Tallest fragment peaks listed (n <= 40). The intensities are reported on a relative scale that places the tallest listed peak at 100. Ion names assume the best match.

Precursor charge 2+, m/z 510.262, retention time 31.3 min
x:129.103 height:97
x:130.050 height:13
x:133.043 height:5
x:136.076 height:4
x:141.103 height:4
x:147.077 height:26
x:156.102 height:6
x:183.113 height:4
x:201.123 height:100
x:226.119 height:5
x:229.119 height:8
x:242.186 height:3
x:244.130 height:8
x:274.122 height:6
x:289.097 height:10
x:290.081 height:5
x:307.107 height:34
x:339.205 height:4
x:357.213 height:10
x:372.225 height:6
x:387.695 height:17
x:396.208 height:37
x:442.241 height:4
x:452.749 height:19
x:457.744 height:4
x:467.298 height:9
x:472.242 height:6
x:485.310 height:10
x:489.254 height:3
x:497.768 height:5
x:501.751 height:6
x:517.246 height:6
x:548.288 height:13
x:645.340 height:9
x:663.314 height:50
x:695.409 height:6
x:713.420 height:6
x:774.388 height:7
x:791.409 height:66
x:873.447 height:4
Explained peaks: y1-NH3 130.050; immonium C(cam) 133.043; y1 147.077; a2 201.123; b2 229.119; internal IK 242.186; internal KN[+0.9840] 244.130; internal IC[+57.0215] 274.122; y2-H2O 289.097; y2-NH3 290.081; y2 307.107; b3-H2O 339.205; b3 357.213; internal KN[+0.9840]K 372.225; y6-NH3++ 387.695; y6++ 396.208; y7++ 452.749; b4 472.242; internal IKN[+0.9840]K 485.310; p-NH3++ 501.751; internal N[+0.9840]KIC[+57.0215] 517.246; y4 548.288; y5 663.314; b6-H2O 695.409; b6 713.420; y6-NH3 774.388; y6 791.409; b7 873.447
Best match: DIKN[+0.9840]KIC[+57.0215]Q, 99%
Mods: deamidation on N4 and carbamidomethylation on C7
Cleavages seen: 6 of 7

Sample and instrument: The proteins had been digested by Asp-N. MS2 spectra: HCD, acquired on Orbitrap Exploris 480.